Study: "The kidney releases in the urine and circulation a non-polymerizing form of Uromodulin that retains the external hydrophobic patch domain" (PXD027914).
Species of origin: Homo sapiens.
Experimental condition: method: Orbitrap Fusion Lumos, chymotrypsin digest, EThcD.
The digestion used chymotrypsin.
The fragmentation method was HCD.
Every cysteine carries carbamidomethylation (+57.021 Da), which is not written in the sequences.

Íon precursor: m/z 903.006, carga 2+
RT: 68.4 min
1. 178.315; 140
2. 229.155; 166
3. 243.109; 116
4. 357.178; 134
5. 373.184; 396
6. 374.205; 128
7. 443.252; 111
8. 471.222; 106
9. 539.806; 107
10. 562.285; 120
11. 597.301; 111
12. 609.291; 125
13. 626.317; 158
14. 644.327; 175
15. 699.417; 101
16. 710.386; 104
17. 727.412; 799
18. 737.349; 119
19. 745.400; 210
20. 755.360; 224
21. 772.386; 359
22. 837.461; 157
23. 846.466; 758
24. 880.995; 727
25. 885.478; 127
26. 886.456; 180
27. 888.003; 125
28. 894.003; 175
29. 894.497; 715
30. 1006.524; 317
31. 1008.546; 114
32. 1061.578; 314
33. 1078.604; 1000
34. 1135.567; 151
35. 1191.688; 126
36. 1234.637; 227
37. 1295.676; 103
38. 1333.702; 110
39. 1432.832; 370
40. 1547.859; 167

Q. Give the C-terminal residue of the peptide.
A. L/I, that is, leucine or isoleucine.

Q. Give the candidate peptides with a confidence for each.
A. {"TRDQLLPPSPNNRIAL": "99%"}

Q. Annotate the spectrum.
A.
- y(10), 1078.604
- y(10)^2+, 539.806
- y(11), 1191.688
- y(13), 1432.832
- y(14), 1547.859
- b(3), 373.184
- b(6), 727.412
- b(9), 1008.546
- b(12), 1333.702
- b(13)^2+, 745.400
- b(15)^2+, 837.461
- y(10)-NH3, 1061.578
- b(5)-NH3, 597.301
- b(6)-NH3, 710.386
- a(6), 699.417
- parent-H2O^2+, 894.003
- parent-NH3^2+, 894.497
- DQL internal, 357.178

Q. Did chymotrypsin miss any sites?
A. 1 left uncut: after L5.